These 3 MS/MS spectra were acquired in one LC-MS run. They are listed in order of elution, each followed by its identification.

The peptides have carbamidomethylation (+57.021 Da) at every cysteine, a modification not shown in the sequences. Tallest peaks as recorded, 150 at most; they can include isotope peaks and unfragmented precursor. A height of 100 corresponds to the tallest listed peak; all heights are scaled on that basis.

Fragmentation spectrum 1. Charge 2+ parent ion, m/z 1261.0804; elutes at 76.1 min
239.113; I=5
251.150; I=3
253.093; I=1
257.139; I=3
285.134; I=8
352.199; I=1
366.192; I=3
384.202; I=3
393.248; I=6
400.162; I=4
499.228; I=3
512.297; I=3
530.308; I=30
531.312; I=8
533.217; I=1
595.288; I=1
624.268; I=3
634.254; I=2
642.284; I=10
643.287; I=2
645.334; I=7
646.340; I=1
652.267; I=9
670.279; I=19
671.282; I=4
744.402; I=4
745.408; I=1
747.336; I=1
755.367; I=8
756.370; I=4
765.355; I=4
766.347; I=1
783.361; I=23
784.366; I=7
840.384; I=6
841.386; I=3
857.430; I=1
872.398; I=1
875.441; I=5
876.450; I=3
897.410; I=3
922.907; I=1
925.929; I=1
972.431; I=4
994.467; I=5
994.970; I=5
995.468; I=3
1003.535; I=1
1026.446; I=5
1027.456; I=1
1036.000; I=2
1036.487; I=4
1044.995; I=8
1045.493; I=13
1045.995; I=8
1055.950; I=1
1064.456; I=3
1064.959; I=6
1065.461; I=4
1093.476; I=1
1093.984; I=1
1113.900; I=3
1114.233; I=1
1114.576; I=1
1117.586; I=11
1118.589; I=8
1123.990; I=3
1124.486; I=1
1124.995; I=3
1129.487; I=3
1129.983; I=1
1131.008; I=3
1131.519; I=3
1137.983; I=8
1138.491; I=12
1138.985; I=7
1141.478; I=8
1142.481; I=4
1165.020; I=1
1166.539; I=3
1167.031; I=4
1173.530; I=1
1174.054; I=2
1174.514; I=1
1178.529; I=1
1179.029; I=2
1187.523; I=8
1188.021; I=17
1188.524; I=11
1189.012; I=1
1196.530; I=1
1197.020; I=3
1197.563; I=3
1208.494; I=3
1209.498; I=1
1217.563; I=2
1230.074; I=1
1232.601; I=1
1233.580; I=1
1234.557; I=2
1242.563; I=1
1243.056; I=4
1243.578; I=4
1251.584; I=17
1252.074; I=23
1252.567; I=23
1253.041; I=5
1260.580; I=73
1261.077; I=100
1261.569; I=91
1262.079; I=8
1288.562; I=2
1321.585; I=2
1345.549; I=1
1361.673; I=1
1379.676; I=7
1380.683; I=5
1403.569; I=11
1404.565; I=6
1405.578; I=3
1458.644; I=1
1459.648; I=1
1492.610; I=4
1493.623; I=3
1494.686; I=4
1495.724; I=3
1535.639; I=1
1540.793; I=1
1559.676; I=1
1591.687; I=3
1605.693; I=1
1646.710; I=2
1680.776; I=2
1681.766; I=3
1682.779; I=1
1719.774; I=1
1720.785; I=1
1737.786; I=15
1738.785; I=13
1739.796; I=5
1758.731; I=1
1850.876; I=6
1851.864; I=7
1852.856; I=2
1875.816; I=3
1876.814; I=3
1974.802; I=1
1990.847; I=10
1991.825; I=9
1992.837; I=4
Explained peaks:
y3 +FVK 393.25
y4 +H 530.31
y5 +D 645.33
y6 +V 744.40
y7 +M 875.44
y8 +K 1003.54
y9 +N 1117.59
y10 +D 1232.60
y11 +F 1379.68
y12 +D 1494.69
y14 +GE 1680.78
y15 +G 1737.79
y16 +L 1850.88
y16++ 925.93
y17++ +H 994.47
y18++ +T 1045.00
y20++ +GD 1131.01
y21++ +A 1166.54
b6 533.22
b7 +H 670.28
b8 +L 783.36
b9 +G 840.38
b10 +G 897.41
b11 +E 1026.45
b12 +D 1141.48
b13 +F 1288.56
b14 +D 1403.57
b18 1875.82
b19 +D 1990.85
b20++ +H 1064.46
b21++ +F 1137.98
b22++ +V 1187.52
y4-H2O 512.30
y7-H2O 857.43
y11-H2O 1361.67
y15-H2O 1719.77
y18-H2O++ 1036.00
y18-NH3++ 1036.49
b7-H2O 652.27
b8-H2O 765.36
b17-H2O 1758.73
b20-NH3++ 1055.95
b21-NH3++ 1129.49
b22-H2O++ 1178.53
a7 642.28
a8 755.37
precursor-H2O++ 1251.58
precursor++ 1260.58
internal-TH 239.11
internal-HL 251.15
internal-DH 253.09
internal-HF-CO 257.14
internal-HF 285.13
internal-THL 352.20
internal-HFV 384.20
internal-DHF 400.16
internal-VDHF 499.23
y4 iso1 531.31
a7 iso1 643.29
y5 iso1 646.34
b7 iso1 671.28
y6 iso1 745.41
a8 iso1 756.37
b8 iso1 784.37
b9 iso1 841.39
y7 iso1 876.45
y17++ iso1 994.97
y17++ iso2 995.47
b11 iso1 1027.46
y18++ iso1 1045.49
y18++ iso2 1046.00
b20++ iso1 1064.96
b20++ iso2 1065.46
y9 iso1 1118.59
b21-NH3++ iso1 1129.98
y20++ iso1 1131.52
b21++ iso1 1138.49
b21++ iso2 1138.99
b12 iso1 1142.48
y21++ iso1 1167.03
b22-H2O++ iso1 1179.03
b22++ iso1 1188.02
b22++ iso2 1188.52
precursor++ iso1 1261.08
precursor++ iso2 1261.57
precursor++ iso3 1262.08
y11 iso1 1380.68
b14 iso1 1404.57
b14 iso2 1405.58
y14 iso1 1681.77
y14 iso2 1682.78
y15-H2O iso1 1720.79
y15 iso1 1738.79
y15 iso2 1739.80
y16 iso1 1851.86
y16 iso2 1852.86
b18 iso1 1876.81
Shortlist:
1. STAGDTHLGGEDFDNKMVDHFVK via the M+1 peak: almost certain, 99%
Share of listed intensity explained: 83%
Cleavages seen: 20 of 22
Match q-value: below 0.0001

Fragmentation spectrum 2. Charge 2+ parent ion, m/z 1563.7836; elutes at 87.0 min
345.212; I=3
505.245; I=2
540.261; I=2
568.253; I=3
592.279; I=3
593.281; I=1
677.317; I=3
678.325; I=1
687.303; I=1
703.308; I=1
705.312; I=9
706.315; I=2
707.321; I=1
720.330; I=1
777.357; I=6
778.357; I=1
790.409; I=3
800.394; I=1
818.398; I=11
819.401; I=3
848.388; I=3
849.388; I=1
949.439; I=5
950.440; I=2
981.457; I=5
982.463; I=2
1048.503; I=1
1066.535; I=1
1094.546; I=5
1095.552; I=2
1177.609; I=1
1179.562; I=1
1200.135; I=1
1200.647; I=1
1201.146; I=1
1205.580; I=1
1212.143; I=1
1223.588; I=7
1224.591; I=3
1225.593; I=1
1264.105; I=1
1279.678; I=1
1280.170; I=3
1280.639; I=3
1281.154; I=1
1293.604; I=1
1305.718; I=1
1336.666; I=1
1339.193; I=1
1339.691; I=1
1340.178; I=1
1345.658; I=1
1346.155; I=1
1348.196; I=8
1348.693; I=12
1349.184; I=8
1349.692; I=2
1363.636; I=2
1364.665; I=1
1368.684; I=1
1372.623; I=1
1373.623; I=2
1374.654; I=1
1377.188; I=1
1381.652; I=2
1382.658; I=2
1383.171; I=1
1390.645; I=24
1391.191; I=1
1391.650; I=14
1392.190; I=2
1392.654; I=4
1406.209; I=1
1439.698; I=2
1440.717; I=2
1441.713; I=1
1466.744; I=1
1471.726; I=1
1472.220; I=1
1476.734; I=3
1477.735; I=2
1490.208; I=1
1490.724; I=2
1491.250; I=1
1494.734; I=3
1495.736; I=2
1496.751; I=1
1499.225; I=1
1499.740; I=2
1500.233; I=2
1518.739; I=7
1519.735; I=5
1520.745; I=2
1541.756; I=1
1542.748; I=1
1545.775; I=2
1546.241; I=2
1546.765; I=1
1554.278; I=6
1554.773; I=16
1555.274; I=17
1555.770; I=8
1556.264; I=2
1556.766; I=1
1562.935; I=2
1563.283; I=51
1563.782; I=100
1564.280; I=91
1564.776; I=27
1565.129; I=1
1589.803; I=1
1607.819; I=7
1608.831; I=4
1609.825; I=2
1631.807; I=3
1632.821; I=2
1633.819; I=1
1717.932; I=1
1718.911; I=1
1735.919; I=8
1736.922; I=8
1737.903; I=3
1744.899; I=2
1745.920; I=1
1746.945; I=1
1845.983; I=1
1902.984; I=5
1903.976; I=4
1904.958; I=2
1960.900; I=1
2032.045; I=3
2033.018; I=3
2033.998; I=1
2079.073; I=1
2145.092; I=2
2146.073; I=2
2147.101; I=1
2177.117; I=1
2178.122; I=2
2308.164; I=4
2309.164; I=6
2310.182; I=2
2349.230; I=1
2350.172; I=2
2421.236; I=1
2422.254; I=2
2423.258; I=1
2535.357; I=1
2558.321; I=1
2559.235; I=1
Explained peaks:
y3 +PTK 345.21
y4 +C 505.25
y5 +S 592.28
y6 +Q 720.33
y7 +G 777.36
y8 +A 848.39
y9 +T 949.44
y10 +V 1048.50
y11 +M 1179.56
y12 +N 1293.60
y13 +P 1390.65
y14 +K 1518.74
y15 +L 1631.81
y16 +L 1744.90
y17 +T 1845.98
y18 +G 1902.98
y19 +E 2032.05
y20 +L 2145.09
y21 +Y 2308.16
y22 +I 2421.24
y23 +H 2558.32
y23++ 1279.68
y24++ +H 1348.20
b5 568.25
b6 +H 705.31
b7 +I 818.40
b8 +Y 981.46
b9 +L 1094.55
b10 +E 1223.59
b12 +GT 1381.65
b13 +L 1494.73
b14 +L 1607.82
b15 +K 1735.92
b19 2177.12
b21 +TA 2349.23
b25++ 1391.19
b26++ +P 1439.70
b27++ +T 1490.21
y6-NH3 703.31
y13-H2O 1372.62
y13-NH3 1373.62
y24-H2O++ 1339.19
b6-H2O 687.30
b7-H2O 800.39
b10-H2O 1205.58
b12-H2O 1363.64
b13-H2O 1476.73
b14-H2O 1589.80
b15-H2O 1717.93
b15-NH3 1718.91
a5 540.26
a6 677.32
a13 1466.74
precursor-H2O++ 1554.28
precursor-NH3++ 1554.77
precursor++ 1563.28
y5 iso1 593.28
a6 iso1 678.33
b6 iso1 706.32
b6 iso2 707.32
y7 iso1 778.36
b7 iso1 819.40
y8 iso1 849.39
y9 iso1 950.44
b8 iso1 982.46
b9 iso1 1095.55
b10 iso1 1224.59
b10 iso2 1225.59
y23++ iso1 1280.17
y24-H2O++ iso1 1339.69
y24++ iso1 1348.69
y24++ iso2 1349.18
y24++ iso3 1349.69
b12 iso1 1382.66
y13 iso1 1391.65
y13 iso2 1392.65
b13-H2O iso1 1477.74
b13 iso1 1495.74
b13 iso2 1496.75
y14 iso1 1519.74
y14 iso2 1520.75
precursor-NH3++ iso1 1555.27
precursor-NH3++ iso2 1555.77
precursor-NH3++ iso3 1556.26
precursor++ iso1 1563.78
precursor++ iso2 1564.28
precursor++ iso3 1564.78
b14 iso1 1608.83
b14 iso2 1609.83
y15 iso1 1632.82
y15 iso2 1633.82
b15 iso1 1736.92
y18 iso1 1903.98
b19 iso1 2178.12
y21 iso1 2309.16
y21 iso2 2310.18
y22 iso1 2422.25
y22 iso2 2423.26
Shortlist:
1. ALMDHHIYLEGTLLKPNMVTAGQSCPTK via the M+1 peak: almost certain, 99%
Share of listed intensity explained: 91%
Cleavages seen: 24 of 27
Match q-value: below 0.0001

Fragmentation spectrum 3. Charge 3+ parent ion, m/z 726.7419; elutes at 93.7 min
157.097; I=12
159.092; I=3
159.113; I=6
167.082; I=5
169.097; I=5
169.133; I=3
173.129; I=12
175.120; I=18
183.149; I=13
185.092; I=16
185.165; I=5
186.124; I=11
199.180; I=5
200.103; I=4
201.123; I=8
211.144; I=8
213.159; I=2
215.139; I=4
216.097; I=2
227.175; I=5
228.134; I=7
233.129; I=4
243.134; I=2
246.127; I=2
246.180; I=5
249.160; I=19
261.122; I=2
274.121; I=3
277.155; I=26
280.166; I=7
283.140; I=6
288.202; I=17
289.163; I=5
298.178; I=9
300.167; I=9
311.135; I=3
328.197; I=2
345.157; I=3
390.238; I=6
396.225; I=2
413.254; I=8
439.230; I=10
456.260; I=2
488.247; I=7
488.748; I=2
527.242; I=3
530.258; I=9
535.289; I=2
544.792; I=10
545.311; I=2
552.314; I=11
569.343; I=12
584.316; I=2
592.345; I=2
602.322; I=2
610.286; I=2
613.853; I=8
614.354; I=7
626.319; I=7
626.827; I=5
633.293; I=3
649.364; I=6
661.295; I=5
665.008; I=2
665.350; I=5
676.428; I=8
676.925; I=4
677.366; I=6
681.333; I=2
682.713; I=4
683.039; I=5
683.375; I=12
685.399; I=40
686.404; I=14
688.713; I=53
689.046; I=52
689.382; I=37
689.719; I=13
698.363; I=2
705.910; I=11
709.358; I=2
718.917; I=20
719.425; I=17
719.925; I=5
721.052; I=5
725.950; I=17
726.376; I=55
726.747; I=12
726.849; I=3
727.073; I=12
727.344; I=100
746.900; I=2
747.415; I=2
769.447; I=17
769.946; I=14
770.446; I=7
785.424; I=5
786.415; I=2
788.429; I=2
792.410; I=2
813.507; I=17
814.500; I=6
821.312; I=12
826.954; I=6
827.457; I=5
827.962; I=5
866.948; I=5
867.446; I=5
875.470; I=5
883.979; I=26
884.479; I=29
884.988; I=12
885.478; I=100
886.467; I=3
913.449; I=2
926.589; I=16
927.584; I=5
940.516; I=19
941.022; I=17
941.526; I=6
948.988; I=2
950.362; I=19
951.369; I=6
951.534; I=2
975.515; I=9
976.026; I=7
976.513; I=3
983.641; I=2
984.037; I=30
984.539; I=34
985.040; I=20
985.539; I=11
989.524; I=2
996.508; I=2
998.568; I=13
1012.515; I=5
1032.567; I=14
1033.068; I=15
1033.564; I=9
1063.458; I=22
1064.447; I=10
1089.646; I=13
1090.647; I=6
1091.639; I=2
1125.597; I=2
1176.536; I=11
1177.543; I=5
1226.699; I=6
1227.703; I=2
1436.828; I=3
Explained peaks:
y1 +R 175.12
y6 685.40
y7 +K 813.51
y8 +L 926.59
y9 +Y 1089.65
y10 +H 1226.70
y10++ 613.85
y12 +PL 1436.83
y12++ 718.92
y13++ +T 769.45
y14++ +D 826.95
y15++ +N 883.98
y16++ +I 940.52
y17++ +S 984.04
y18++ +P 1032.57
y18+++ 688.71
b2 +IP 211.14
b3 +S 298.18
b10++ 544.79
b11++ +Y 626.32
b13++ +LK 746.90
y15-NH3++ 875.47
y17-NH3++ 975.52
b3-H2O 280.17
a2 183.15
internal-PSIND 527.24
y10++ iso1 614.35
y6 iso1 686.40
y18+++ iso1 689.05
y18+++ iso2 689.38
y18+++ iso3 689.72
y12++ iso1 719.43
y12++ iso2 719.93
y13++ iso1 769.95
y13++ iso2 770.45
y14++ iso1 827.46
y14++ iso2 827.96
y15++ iso1 884.48
y15++ iso2 884.99
y16++ iso1 941.02
y16++ iso2 941.53
y17++ iso1 984.54
y17++ iso2 985.04
y17++ iso3 985.54
y18++ iso1 1033.07
y18++ iso2 1033.56
y9 iso1 1090.65
y10 iso1 1227.70
Shortlist:
1. IPSINDTPLHYLKPNSLVR via the M+1 peak: almost certain, 99%
Share of listed intensity explained: 45%
Cleavages seen: 13 of 18
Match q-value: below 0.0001

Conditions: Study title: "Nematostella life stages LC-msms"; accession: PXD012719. Organism of origin: Nematostella vectensis. Digestion protease: trypsin. Instrument: Q Exactive; fragmentation: HCD.